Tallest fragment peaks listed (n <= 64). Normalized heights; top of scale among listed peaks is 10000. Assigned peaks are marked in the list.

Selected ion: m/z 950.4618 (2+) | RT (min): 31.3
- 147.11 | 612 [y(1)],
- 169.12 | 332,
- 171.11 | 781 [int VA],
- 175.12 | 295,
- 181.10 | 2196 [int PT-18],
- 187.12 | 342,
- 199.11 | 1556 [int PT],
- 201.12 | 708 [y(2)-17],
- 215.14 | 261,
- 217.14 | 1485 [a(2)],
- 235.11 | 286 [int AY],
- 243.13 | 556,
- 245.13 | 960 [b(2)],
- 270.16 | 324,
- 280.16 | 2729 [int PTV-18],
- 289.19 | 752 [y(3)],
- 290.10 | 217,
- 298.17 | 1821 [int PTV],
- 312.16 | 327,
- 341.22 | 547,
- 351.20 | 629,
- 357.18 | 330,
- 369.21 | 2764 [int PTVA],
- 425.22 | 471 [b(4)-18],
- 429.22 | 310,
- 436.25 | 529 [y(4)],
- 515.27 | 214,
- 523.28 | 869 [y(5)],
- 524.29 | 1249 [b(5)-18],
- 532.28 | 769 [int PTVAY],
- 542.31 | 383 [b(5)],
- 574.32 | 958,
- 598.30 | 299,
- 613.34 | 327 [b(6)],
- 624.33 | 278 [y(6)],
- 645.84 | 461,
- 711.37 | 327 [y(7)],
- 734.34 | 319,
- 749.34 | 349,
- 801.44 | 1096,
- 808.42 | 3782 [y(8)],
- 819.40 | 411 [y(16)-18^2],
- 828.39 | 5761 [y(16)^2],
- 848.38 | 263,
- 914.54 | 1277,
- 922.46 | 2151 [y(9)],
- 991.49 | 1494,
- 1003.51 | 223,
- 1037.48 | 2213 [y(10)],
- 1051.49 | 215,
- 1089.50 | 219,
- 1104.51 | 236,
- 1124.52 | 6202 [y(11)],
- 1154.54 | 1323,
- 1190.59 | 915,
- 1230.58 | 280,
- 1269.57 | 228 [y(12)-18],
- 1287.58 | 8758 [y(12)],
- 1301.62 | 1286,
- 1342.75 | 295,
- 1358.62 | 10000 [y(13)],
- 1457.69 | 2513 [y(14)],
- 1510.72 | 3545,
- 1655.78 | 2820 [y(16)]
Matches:
1) MLPTVAYSDNPSTSFAAK (confident)
PTMs: none | Elemental formula: C84H130N20O28S | Calculated mass: 1898.9084 Da | Mass error: +0.3 ppm | Explained intensity: 77% | Bond coverage: 14 of 17 | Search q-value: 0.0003 | Order not fixed by the main ion series: M1-L2, P3-T4

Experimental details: Sample species: Arabidopsis thaliana. Cleavage enzyme: trypsin.